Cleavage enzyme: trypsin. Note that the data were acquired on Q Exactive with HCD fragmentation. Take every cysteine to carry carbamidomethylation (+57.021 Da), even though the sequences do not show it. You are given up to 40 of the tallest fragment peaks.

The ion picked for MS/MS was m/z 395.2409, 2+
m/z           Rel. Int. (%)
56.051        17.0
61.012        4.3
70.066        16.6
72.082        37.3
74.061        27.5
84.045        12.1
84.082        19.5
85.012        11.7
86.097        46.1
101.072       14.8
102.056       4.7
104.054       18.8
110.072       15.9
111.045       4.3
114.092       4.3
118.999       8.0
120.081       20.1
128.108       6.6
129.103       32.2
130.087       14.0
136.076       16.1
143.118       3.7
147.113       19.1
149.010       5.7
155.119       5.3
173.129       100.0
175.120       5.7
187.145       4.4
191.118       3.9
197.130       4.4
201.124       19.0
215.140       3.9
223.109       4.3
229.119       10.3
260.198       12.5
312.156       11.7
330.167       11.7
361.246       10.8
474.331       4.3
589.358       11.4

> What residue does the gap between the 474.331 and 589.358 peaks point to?
The residue matching the gap of 115.027 is aspartate (D), residue mass 115.027.

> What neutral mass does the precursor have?
A neutral mass of 788.467 Da follows from (m/z − 1.00728) × 2.

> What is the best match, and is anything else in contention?
TVDITLK
ID confidence: 0.99

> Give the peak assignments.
{"72.08": "immonium V", "74.06": "a1", "84.08": "immonium K-NH3", "86.10": "immonium L/I", "129.10": "y1-H2O", "130.09": "y1-NH3", "147.11": "y1", "173.13": "a2", "187.15": "internal IT-CO", "197.13": "internal IT-H2O", "201.12": "b2", "215.14": "internal IT", "229.12": "internal DI", "260.20": "y2", "312.16": "internal DIT-H2O", "330.17": "internal DIT", "361.25": "y3", "474.33": "y4", "589.36": "y5"}

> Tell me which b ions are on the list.
b2.

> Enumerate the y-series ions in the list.
y1, y2, y3, y4 and y5.

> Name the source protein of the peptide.
Exported protein (KsCSTR_35980, Q1Q6M3, Kuenenia stuttgartiensis), residues 107 to 113.